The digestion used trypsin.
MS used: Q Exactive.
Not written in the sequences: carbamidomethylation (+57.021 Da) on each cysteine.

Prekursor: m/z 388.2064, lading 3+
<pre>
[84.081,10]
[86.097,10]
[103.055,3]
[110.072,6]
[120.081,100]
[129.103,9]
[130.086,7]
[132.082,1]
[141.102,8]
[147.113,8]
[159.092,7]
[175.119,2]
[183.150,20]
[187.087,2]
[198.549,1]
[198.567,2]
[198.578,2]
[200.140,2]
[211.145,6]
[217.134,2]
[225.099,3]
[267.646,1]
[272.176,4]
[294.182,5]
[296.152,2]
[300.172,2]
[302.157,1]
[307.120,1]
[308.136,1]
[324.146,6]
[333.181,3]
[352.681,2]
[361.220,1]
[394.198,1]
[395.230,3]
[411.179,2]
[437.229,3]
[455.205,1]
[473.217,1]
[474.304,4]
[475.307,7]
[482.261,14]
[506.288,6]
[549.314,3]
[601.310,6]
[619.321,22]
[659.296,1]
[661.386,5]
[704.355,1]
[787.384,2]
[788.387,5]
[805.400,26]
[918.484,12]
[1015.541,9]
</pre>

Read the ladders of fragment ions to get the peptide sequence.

Precursor m/z = 388.2064, charge = 3+, neutral mass = 1161.597 Da.

y series from the C-terminal end, starting value H2O + H+ (19.018):
y1 147.113: +128.095 = K
y2 294.182: +147.069 = F
y3 395.230: +101.048 = T
y4 482.261: +87.031 = S
y5 619.321: +137.060 = H
y6 805.400: +186.079 = W
y7 918.484: +113.084 = L/I
y8 1015.541: +97.057 = P
Last y ion to whole peptide (MH+): 147.06 = F

Result: FPLWHSTFK, 1161.597 Da (calculated). Note that the steps do not separate L from I.

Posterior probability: 99%
Ion assignments:
K-NH3 immonium 84.081
L/I immonium 86.097
H immonium 110.072
F immonium 120.081
y1-H2O 129.103
y1-NH3 130.086
y1 147.113
W immonium 159.092
int PL-CO 183.150
int PL 211.145
a2 217.134
int HS 225.099
int LW-CO 272.176
y2 294.182
int WH-CO 296.152
int LW 300.172
int WH 324.146
y6-H2O++ 394.198
y3 395.230
int WHS 411.179
int LWH 437.229
int HSTF 473.217
y4 482.261
y5-H2O 601.310
y5 619.321
y6-H2O 787.384
y6 805.400
y7 918.484
y8 1015.541